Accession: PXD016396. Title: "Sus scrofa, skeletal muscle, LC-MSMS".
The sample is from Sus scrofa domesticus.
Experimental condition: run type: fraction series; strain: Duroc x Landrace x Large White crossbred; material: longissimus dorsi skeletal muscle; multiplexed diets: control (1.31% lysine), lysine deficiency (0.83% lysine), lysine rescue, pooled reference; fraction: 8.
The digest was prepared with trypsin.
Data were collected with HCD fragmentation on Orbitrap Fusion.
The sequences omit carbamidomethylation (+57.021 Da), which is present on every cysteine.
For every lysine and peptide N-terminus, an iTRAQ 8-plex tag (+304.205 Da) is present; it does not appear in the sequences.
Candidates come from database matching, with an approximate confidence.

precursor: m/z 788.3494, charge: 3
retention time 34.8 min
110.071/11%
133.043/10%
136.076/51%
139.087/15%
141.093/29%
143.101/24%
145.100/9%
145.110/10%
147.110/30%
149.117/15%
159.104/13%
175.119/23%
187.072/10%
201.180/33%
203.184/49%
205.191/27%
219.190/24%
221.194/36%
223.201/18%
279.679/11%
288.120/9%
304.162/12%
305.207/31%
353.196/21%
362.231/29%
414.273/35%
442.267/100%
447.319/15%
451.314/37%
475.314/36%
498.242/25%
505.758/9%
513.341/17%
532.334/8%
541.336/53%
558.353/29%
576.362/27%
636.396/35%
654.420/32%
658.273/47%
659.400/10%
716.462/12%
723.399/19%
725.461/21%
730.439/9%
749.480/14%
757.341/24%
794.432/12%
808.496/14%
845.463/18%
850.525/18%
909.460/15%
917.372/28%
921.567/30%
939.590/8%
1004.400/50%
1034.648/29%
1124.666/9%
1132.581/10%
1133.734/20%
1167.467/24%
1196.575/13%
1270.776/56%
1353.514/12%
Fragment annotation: 175.12 = y1 +R, 304.16 = y2 +E, 498.24 = y4 +GH, 658.27 = y5 +C, 757.34 = y6 +V, 917.37 = y7 +C, 1004.40 = y8 +S, 1167.47 = y9 +Y, 1353.51 = y11 +GE, 362.23 = b1 +G, 475.31 = b2 +L, 576.36 = b3 +T, 723.40 = b4 +M[Oxidation], 794.43 = b5 +A, 909.46 = b6 +D, 1196.58 = b9 +TGE, 558.35 = b3-18, 659.40 = b4-64, 730.44 = b5-64, 845.46 = b6-64, 1132.58 = b9-64, 447.32 = a2, 288.12 = int(ADT), 110.07 = imm. H, 133.04 = imm. C(cam), 136.08 = imm. Y
Suggested sequence: GLTM[Oxidation]ADTGEYSCVCGHER [near certain, 99%]
Modified residues: oxidation on M4
Matched intensity: 37%
Cleavages seen: 15 of 17
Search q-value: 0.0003
Neutral mass: 2362.026 Da